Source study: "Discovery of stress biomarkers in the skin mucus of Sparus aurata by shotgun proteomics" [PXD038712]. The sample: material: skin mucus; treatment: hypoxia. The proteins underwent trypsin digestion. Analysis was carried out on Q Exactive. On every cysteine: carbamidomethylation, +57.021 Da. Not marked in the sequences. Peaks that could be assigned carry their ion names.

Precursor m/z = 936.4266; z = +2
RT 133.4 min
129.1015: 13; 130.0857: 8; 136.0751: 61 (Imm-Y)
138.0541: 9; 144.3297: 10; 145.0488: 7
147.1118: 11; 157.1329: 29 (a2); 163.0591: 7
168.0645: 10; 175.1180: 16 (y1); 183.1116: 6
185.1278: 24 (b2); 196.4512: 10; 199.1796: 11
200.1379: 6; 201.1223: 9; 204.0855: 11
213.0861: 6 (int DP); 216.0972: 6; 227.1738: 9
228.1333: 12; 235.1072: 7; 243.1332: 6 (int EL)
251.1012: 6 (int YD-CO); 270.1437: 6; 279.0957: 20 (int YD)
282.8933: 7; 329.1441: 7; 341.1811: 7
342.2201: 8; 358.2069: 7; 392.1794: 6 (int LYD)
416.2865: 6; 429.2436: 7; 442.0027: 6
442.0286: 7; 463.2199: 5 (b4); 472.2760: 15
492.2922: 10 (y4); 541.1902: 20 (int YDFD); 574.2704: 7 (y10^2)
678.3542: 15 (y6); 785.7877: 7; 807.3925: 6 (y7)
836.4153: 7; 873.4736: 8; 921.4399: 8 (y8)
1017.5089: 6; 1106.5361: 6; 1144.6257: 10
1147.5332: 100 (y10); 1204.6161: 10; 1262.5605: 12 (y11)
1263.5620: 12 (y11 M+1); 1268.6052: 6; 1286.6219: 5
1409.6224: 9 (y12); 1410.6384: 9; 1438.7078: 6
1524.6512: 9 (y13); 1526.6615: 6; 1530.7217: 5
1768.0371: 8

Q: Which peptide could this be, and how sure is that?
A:
  ALYDFDPENEGELGFR (99%)

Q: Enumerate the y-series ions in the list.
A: y1, y4, y6, y7, y8, y10, y11, y12 and y13.